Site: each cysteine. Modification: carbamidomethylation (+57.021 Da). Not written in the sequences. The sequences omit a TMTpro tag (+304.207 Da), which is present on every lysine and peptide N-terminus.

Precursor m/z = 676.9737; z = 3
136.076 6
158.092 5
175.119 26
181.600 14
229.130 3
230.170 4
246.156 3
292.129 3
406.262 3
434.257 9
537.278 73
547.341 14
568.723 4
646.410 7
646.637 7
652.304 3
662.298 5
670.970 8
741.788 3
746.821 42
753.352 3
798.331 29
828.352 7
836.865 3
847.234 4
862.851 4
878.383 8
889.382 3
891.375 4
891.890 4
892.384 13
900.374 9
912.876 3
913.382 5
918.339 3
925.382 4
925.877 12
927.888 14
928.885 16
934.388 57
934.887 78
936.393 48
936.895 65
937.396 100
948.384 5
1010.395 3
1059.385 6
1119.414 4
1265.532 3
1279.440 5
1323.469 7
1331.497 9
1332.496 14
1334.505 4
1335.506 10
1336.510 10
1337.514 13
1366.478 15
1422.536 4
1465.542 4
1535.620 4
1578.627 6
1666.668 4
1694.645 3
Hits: unidentified
Measured neutral mass: 2027.899 Da

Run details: Organism: Mus musculus. Recorded for this sample: multiplex: pooled TMTpro-16plex channels of mixed experimental conditions. Protease for the digest: trypsin. Acquisition: HCD on Orbitrap Eclipse.